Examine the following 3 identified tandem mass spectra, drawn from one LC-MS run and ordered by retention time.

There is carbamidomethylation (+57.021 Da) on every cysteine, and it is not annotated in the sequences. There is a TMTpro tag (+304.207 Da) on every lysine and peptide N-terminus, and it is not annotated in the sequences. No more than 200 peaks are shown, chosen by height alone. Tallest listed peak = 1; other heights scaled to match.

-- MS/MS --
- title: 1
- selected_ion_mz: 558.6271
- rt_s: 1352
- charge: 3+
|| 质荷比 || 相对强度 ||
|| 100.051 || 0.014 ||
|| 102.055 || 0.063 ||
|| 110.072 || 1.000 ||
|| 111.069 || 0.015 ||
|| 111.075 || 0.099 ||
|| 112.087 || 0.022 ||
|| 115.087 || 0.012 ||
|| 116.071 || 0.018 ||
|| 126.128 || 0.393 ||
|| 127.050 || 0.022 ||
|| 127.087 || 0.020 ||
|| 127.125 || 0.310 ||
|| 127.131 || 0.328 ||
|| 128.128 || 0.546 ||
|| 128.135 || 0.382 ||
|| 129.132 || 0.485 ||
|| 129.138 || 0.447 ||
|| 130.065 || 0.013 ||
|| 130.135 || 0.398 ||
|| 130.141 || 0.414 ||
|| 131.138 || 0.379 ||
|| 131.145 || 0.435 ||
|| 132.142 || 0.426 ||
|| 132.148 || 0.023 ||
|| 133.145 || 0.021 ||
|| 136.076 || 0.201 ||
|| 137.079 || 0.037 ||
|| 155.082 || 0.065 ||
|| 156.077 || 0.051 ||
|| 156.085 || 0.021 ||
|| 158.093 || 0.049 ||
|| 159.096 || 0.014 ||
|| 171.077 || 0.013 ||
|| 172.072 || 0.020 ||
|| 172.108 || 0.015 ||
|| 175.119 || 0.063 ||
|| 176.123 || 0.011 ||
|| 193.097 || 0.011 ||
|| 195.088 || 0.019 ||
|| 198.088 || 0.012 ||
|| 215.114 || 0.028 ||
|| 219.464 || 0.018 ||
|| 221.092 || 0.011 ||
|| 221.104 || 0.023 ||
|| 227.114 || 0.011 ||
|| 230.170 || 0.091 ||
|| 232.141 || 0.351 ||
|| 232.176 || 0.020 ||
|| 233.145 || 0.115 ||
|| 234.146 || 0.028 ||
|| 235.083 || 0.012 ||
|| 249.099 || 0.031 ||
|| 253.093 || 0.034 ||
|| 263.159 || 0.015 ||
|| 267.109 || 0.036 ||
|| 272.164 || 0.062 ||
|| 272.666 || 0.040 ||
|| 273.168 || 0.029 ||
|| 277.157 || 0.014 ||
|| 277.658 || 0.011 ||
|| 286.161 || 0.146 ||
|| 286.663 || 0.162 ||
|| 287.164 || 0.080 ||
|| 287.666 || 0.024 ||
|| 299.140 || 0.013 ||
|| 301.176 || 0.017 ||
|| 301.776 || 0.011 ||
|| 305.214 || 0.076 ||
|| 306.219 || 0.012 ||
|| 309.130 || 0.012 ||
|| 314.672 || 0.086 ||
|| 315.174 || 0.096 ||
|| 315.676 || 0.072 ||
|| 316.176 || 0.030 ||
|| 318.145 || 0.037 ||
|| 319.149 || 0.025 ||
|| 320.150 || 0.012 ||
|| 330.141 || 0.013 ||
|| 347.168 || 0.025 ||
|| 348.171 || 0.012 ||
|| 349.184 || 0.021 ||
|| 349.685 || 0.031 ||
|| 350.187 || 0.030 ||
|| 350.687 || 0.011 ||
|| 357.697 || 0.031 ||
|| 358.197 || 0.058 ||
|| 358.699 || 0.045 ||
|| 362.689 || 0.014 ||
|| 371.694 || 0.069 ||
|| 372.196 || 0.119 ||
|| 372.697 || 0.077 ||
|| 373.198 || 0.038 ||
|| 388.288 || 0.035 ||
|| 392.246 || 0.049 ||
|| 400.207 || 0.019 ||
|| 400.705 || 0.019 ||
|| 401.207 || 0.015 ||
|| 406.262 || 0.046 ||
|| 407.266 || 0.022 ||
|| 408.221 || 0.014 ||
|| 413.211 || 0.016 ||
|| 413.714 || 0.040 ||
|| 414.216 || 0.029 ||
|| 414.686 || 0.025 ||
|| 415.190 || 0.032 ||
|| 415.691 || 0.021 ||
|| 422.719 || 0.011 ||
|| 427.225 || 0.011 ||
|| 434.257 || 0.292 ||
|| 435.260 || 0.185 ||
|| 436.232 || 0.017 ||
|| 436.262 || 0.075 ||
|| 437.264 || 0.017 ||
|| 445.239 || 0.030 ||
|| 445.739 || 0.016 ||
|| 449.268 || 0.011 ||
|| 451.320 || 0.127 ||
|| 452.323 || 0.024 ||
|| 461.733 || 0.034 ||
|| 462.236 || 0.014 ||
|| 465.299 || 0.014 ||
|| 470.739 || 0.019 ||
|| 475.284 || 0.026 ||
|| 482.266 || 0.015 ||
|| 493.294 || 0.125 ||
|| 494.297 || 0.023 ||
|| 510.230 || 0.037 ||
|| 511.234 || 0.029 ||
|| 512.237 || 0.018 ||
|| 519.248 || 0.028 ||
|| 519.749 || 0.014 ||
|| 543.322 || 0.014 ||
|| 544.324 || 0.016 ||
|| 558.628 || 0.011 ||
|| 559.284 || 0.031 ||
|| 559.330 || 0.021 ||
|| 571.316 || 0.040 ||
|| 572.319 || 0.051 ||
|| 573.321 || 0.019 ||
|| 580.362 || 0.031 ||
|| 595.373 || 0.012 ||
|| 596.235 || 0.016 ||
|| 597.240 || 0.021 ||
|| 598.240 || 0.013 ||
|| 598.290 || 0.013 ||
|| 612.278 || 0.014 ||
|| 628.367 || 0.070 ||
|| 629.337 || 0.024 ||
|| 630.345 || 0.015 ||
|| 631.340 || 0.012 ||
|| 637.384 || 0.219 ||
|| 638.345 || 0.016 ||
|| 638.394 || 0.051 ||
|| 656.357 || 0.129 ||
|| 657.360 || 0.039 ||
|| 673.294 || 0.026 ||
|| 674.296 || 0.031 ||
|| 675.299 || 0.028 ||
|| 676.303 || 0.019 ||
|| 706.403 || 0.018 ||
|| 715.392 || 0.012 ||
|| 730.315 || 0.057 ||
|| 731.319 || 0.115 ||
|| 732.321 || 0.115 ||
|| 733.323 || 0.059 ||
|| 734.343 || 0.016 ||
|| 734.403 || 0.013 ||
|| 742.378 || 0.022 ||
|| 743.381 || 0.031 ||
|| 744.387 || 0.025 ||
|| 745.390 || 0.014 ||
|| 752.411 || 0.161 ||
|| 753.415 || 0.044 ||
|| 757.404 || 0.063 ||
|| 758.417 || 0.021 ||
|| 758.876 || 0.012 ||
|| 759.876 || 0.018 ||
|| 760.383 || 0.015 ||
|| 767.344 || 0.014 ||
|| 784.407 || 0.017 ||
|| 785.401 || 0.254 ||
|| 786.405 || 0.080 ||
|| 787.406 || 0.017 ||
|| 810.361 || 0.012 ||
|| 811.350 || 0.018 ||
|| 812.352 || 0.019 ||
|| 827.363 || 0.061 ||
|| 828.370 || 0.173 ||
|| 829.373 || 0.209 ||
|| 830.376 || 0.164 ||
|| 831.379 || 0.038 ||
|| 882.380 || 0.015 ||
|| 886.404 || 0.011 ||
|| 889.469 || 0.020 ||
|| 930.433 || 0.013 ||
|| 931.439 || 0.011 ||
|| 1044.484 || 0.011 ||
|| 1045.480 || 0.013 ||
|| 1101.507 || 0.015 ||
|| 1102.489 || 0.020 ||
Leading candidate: STYEHN[Deamidated]GEK
Est. probability: 0.99
Modified residues: deamidation on N6
Monoisotopic mass: 1672.8554 Da
Share of listed intensity explained: 59%
Precursor neutral mass: 1672.859 Da
Peak annotations: 110.072 = H immonium | 128.128 = reporter ion | 129.132 = reporter ion | 129.138 = reporter ion | 131.145 = reporter ion | 132.142 = reporter ion | 130.141 = reporter ion | 130.135 = reporter ion | 126.128 = reporter ion | 128.135 = reporter ion | 131.138 = reporter ion | 127.131 = reporter ion | 127.125 = reporter ion | 785.401 = b4 | 637.384 = y3 | 136.076 = Y immonium | 752.411 = y4 | 656.357 = b3 | 451.320 = y1 | 493.294 = b2 | 111.075 = H immonium M+1 | 786.405 = b4 M+1 | 305.214 = tag ion | 628.367 = a3 | 757.404 = a4 | 102.055 = E immonium | 392.246 = b1 | 753.415 = y4 M+1 | 657.360 = b3 M+1 | 137.079 = Y immonium M+1 | 461.733 = b5++ | 580.362 = y2 | 445.239 = y5++ | 519.248 = b6++ | 475.284 = b2-H2O | 452.323 = y1 M+1 | 132.148 = reporter ion | 494.297 = b2 M+1 | 133.145 = reporter ion | 889.469 = y5 | 436.232 = y5-H2O++ | 787.406 = b4 M+2 | 445.739 = y5++ M+1 | 638.345 = b3-H2O | 465.299 = a2 | 519.749 = b6++ M+1 | 612.278 = b8++ | 462.236 = b5++ M+1 | 734.403 = y4-H2O | 306.219 = tag ion M+1 | 558.628 = p+++

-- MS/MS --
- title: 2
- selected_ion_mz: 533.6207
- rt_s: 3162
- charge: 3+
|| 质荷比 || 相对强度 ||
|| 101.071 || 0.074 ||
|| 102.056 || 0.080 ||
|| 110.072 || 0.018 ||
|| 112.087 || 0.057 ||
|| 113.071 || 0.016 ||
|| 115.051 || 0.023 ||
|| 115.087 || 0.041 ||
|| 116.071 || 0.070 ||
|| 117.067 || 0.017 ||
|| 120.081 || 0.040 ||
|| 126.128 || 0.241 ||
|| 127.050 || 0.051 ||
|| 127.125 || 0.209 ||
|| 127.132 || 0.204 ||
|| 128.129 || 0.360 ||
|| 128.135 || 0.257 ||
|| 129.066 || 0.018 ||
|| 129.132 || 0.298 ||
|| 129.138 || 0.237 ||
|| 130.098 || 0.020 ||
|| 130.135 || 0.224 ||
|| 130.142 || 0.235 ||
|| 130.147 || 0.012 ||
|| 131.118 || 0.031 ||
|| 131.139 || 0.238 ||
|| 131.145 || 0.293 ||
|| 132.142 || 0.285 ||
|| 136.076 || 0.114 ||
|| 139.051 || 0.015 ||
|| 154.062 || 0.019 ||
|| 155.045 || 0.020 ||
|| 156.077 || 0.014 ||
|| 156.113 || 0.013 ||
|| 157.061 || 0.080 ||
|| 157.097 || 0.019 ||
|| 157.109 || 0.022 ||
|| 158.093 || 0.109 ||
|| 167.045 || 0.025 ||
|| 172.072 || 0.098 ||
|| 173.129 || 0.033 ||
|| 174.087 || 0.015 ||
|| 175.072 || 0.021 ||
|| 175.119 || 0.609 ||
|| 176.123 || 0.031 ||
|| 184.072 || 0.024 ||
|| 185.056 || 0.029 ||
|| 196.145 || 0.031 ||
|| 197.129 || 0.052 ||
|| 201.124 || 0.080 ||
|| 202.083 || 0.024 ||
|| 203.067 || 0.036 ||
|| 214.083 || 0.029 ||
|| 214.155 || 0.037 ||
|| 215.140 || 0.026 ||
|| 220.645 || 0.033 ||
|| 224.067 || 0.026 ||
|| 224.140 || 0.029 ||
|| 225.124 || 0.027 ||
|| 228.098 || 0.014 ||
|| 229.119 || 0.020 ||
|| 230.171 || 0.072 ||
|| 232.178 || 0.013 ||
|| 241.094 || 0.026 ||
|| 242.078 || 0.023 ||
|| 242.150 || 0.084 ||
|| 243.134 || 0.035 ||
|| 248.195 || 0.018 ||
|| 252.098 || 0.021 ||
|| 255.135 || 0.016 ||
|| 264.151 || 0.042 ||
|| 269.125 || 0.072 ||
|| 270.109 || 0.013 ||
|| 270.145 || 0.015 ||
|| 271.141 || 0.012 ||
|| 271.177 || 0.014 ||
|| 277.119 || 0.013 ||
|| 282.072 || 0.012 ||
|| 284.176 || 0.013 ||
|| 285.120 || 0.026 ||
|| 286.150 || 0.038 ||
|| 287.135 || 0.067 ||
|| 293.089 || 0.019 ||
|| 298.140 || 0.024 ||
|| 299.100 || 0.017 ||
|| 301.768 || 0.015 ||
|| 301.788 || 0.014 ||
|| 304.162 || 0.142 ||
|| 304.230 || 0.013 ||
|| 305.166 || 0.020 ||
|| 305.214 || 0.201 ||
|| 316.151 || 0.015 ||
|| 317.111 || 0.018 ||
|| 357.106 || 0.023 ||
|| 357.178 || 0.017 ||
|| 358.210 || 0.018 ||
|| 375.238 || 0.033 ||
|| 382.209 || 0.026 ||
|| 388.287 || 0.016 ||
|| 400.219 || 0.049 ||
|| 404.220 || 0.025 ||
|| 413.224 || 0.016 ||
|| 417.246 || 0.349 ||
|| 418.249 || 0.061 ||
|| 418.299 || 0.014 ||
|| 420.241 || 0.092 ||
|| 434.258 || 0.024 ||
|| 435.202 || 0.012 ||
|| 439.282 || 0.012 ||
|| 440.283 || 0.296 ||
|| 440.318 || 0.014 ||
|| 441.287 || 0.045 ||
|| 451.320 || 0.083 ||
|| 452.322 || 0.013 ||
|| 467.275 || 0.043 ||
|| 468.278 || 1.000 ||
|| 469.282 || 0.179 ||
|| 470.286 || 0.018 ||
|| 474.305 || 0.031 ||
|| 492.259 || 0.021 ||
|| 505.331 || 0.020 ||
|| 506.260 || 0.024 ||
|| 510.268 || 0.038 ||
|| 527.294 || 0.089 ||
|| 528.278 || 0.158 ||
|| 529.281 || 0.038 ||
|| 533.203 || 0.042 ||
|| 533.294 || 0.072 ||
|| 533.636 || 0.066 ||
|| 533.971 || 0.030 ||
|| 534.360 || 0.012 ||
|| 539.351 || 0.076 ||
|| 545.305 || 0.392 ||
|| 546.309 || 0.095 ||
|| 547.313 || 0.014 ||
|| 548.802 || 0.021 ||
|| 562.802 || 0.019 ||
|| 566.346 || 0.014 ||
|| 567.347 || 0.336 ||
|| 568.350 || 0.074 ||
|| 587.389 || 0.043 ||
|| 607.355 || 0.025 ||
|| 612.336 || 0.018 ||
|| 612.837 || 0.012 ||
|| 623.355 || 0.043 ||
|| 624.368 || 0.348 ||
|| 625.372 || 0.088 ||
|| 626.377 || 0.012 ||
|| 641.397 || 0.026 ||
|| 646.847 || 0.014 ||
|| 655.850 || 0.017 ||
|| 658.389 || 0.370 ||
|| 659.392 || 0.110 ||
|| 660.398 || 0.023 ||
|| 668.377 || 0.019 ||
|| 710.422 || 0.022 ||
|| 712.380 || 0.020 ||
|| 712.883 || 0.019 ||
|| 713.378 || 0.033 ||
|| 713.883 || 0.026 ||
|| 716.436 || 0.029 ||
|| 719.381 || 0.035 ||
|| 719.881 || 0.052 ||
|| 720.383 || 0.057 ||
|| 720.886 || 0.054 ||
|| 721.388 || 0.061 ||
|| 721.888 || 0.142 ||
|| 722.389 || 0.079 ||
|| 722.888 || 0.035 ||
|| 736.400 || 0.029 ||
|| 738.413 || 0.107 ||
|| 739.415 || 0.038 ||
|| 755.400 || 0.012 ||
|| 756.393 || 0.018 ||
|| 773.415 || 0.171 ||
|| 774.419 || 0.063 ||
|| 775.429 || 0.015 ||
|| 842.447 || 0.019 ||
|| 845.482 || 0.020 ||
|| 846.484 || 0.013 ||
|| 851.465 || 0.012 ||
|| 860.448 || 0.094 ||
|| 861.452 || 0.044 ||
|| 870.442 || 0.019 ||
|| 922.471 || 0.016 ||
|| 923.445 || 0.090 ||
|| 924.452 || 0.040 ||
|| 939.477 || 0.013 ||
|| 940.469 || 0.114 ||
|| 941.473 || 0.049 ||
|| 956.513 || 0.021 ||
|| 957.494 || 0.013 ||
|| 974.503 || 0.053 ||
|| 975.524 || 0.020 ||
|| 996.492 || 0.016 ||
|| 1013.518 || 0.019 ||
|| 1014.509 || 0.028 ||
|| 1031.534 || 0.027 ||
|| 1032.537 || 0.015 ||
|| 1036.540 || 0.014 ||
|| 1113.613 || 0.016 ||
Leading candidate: YVGNSDLQLER with an M+1 precursor
Est. probability: 0.99
Modified residues: only the fixed ones
Monoisotopic mass: 1596.8432 Da
Share of listed intensity explained: 77%
Precursor neutral mass: 1597.840 Da (M+1 peak)
Peak annotations: 468.278 = b1 | 175.119 = y1 | 545.305 = y4 | 658.389 = y5 | 128.129 = reporter ion | 417.246 = y3 | 624.368 = b3 | 567.347 = b2 | 129.132 = reporter ion | 440.283 = a1 | 131.145 = reporter ion | 132.142 = reporter ion | 128.135 = reporter ion | 126.128 = reporter ion | 131.139 = reporter ion | 129.138 = reporter ion | 130.142 = reporter ion | 130.135 = reporter ion | 127.125 = reporter ion | 127.132 = reporter ion | 305.214 = tag ion | 469.282 = b1 M+1 | 773.415 = y6 | 528.278 = y4-NH3 | 304.162 = y2 | 136.076 = Y immonium | 940.469 = b6 | 659.392 = y5 M+1 | 158.093 = y1-NH3 | 738.413 = b4 | 172.072 = internal-GN | 546.309 = y4 M+1 | 860.448 = y7 | 923.445 = b6-NH3 | 527.294 = y4-H2O | 625.372 = b3 M+1 | 242.150 = internal-LQ | 102.056 = E immonium | 201.124 = internal-DL-CO | 722.389 = b4-NH3 M+1 | 539.351 = a2 | 568.350 = b2 M+1 | 101.071 = Q immonium | 287.135 = y2-NH3 | 774.419 = y6 M+1 | 721.388 = b4-NH3 | 418.249 = y3 M+1 | 112.087 = R-NH3 immonium | 400.219 = y3-NH3 | 941.473 = b6 M+1 | 441.287 = a1 M+1 | 861.452 = y7 M+1 | 264.151 = y4-H2O++ | 924.452 = b6-NH3 M+1 | 529.281 = y4-NH3 M+1 | 286.150 = y2-H2O | 739.415 = b4 M+1 | 214.155 = internal-LQ-CO | 203.067 = internal-SD | 243.134 = internal-LE | 176.123 = y1 M+1 | 185.056 = internal-SD-H2O | 225.124 = internal-LE-H2O | 215.140 = internal-LE-CO | 202.083 = internal-NS | 184.072 = internal-NS-H2O | 298.140 = internal-SDL-H2O | 660.398 = y5 M+2 | 157.109 = y1-H2O | 175.072 = internal-SD-CO | 229.119 = internal-DL | 305.166 = y2 M+1 | 157.097 = internal-VG | 756.393 = y6-NH3 | 470.286 = b1 M+2 | 317.111 = internal-NSD | 357.178 = internal-DLQ | 299.100 = internal-NSD-H2O | 316.151 = internal-SDL | 174.087 = internal-NS-CO | 775.429 = y6 M+2 | 547.313 = y4 M+2 | 271.141 = internal-VGN | 755.400 = y6-H2O | 130.147 = reporter ion | 626.377 = b3 M+2

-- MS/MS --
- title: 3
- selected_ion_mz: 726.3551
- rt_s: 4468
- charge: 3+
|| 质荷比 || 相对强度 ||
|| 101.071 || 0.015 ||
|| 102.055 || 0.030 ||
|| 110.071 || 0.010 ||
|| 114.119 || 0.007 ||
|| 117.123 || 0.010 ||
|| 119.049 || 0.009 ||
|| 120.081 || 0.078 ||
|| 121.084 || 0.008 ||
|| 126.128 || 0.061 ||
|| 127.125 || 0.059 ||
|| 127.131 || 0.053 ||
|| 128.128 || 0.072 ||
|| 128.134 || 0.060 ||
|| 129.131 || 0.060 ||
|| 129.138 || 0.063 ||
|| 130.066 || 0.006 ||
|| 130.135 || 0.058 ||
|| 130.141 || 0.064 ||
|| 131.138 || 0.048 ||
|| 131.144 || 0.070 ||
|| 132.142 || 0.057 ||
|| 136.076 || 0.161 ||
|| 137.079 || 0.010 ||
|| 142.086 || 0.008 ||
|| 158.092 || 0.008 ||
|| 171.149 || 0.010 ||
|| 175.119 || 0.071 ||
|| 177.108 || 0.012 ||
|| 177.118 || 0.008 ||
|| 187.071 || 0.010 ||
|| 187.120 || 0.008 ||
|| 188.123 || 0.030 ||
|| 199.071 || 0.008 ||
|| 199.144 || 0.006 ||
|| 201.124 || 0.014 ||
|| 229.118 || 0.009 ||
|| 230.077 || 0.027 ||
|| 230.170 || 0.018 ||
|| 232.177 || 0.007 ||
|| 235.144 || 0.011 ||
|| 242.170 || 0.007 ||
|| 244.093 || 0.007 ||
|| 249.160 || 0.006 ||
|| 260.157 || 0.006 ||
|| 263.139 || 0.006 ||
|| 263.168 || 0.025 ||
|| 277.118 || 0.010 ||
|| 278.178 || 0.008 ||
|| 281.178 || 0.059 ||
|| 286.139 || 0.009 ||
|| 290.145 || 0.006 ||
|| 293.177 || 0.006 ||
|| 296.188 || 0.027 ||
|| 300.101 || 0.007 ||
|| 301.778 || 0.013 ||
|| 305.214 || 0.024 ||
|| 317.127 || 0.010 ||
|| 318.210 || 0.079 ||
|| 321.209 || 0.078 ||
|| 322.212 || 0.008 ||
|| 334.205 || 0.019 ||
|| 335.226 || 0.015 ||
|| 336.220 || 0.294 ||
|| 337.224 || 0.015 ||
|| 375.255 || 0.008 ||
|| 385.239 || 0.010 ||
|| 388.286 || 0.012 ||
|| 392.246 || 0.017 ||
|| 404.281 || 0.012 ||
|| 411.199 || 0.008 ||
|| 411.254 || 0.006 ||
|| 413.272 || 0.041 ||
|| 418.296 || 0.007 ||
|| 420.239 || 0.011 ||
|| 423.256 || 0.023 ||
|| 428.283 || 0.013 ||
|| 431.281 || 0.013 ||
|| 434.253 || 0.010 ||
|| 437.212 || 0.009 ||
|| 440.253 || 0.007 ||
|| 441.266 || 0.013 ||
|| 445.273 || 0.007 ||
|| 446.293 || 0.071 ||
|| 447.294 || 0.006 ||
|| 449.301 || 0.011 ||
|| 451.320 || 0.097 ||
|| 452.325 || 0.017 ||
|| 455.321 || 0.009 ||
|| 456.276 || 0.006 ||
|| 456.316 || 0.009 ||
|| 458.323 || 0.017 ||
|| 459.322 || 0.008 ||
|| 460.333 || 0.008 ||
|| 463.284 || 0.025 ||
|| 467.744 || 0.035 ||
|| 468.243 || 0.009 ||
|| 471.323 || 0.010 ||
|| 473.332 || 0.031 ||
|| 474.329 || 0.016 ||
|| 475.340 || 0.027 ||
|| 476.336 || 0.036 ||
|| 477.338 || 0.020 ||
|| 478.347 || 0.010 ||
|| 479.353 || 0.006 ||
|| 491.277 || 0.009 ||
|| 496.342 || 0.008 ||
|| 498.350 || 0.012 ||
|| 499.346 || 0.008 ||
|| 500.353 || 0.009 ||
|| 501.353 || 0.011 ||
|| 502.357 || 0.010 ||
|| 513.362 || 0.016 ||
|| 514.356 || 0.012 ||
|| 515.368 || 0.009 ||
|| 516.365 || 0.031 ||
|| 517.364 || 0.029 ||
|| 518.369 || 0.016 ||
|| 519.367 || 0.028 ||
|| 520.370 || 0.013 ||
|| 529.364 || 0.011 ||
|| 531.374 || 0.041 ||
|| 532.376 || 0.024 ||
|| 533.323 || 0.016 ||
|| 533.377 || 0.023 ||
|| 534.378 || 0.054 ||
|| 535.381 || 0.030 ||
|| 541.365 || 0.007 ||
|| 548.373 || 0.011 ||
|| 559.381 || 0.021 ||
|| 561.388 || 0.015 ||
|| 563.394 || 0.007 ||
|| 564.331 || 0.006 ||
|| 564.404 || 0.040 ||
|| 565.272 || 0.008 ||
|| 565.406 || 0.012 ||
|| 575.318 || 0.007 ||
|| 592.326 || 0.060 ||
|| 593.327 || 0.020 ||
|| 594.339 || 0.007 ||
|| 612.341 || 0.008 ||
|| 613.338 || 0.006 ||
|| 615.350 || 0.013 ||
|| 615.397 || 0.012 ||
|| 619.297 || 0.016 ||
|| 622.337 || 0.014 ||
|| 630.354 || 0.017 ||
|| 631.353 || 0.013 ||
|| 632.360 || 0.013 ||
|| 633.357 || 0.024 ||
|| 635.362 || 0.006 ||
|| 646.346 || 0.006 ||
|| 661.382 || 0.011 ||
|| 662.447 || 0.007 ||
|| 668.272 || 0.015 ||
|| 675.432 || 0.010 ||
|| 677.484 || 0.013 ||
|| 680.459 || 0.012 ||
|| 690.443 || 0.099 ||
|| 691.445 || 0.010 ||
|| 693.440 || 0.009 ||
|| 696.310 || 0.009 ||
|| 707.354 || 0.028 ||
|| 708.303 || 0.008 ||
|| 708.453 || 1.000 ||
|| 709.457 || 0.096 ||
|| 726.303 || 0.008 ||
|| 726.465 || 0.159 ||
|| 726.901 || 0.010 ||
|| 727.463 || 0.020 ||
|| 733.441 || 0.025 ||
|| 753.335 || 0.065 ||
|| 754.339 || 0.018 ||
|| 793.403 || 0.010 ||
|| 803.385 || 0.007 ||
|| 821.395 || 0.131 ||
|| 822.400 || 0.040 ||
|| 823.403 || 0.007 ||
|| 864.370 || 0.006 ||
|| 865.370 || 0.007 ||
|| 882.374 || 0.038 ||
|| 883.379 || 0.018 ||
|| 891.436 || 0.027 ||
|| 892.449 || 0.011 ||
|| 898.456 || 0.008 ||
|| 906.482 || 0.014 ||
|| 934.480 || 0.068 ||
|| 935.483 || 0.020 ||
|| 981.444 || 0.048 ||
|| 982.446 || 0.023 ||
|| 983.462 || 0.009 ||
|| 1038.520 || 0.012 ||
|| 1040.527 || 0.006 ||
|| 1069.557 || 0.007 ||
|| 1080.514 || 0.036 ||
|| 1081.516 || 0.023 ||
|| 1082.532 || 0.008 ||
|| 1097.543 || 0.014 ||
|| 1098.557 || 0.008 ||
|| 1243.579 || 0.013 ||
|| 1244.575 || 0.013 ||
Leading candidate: SAEN[Deamidated]NLYVVEGMQFDR
Est. probability: 0.90
Lower-ranked matches: SAENN[Deamidated]LYVVEGMQFDR - 0.05
The peaks do not settle the modification site.
Modified residues: deamidation on N4
Monoisotopic mass: 2176.0431 Da
Share of listed intensity explained: 34%
Precursor neutral mass: 2176.043 Da
Peak annotations under the best match: 136.076 = Y immonium | 821.395 = b5 | 120.081 = F immonium | 128.128 = reporter ion | 175.119 = y1 | 131.144 = reporter ion | 934.480 = b6 | 753.335 = y6 | 130.141 = reporter ion | 129.138 = reporter ion | 126.128 = reporter ion | 129.131 = reporter ion | 128.134 = reporter ion | 592.326 = b3 | 127.125 = reporter ion | 130.135 = reporter ion | 132.142 = reporter ion | 127.131 = reporter ion | 981.444 = y8 | 131.138 = reporter ion | 822.400 = b5 M+1 | 882.374 = y7 | 1080.514 = y9 | 102.055 = E immonium | 707.354 = b4 | 463.284 = b2 | 305.214 = tag ion | 1081.516 = y9 M+1 | 982.446 = y8 M+1 | 935.483 = b6 M+1 | 593.327 = b3 M+1 | 883.379 = y7 M+1 | 754.339 = y6 M+1 | 392.246 = b1 | 101.071 = Q immonium | 906.482 = a6 | 1097.543 = b7 | 1244.575 = y10 M+1 | 1243.579 = y10 | 793.403 = a5 | 317.127 = internal-GMQ | 137.079 = Y immonium M+1 | 286.139 = internal-VEG | 437.212 = y3 | 696.310 = y5 | 565.272 = y4 | 121.084 = F immonium M+1 | 158.092 = y1-NH3 | 823.403 = b5 M+2 | 445.273 = b2-H2O | 803.385 = b5-H2O | 865.370 = y7-H2O M+1 | 864.370 = y7-H2O | 564.331 = a3 | 290.145 = y2

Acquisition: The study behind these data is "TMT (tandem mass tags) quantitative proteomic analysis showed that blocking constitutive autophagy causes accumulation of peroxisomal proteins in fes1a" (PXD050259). Material from Arabidopsis thaliana was analysed. Sample conditions: material: seedlings; medium: MS solid medium. The proteins were cleaved with trypsin. Acquisition: HCD on Q Exactive HF.